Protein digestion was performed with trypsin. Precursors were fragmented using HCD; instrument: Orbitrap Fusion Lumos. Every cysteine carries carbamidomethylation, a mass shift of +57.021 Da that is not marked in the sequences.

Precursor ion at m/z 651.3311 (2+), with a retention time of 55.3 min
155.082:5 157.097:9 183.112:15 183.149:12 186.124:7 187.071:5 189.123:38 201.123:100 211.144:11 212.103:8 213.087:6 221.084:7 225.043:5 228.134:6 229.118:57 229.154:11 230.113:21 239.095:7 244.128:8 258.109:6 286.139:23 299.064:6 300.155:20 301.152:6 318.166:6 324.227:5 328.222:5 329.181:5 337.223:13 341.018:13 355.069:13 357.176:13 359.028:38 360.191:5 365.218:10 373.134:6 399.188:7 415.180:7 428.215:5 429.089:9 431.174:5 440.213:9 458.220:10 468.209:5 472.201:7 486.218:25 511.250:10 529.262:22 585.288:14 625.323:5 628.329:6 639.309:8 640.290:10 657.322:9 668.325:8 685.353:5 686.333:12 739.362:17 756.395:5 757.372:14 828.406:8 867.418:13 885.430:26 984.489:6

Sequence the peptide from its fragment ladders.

The precursor, m/z 651.3311 with charge state 2+, has neutral mass 1300.648 Da.

Reading the b ions from the N-terminus, with a proton (1.007) as the start:
b2 229.118: +228.111 = possibly D + L/I, or E + V, or M + P (order not shown)
b3 300.155: +71.037 = A
b4 415.180: +115.025 = D
b5 486.218: +71.038 = A
b6 585.288: +99.070 = V
b7 686.333: +101.045 = T
b8 757.372: +71.039 = A
b9 828.406: +71.034 = A
b10 885.430: +57.024 = G
b11 984.489: +99.059 = V
The gap from the last b ion to the whole peptide (MH+, less water) is 299.16, which corresponds to possibly L/I + W (order not shown)

Result: {228.111}ADAVTAAGV{299.16}, incomplete where a mass is shown.

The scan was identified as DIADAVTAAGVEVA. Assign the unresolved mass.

DI weighs 228.111, for the gap of 228.111.
EVA weighs 299.148, for the gap of 299.16.
Its calculated mass is 1300.651 Da, and the precursor gives 1300.648.

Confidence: near certain, 99%
Marked peaks: 157.10 internal GV, 187.07 internal AD, 189.12 y2, 201.12 a2, 228.13 internal AGV, 229.12 b2, 244.13 internal TAA, 258.11 internal ADA, 286.14 internal DAV, 300.16 b3, 301.15 internal TAAG, 318.17 y3, 357.18 internal ADAV, 415.18 b4, 468.21 b5-18, 486.22 b5, 585.29 b6, 668.33 b7-18, 686.33 b7, 739.36 b8-18, 757.37 b8, 828.41 b9, 867.42 b10-18, 885.43 b10, 984.49 b11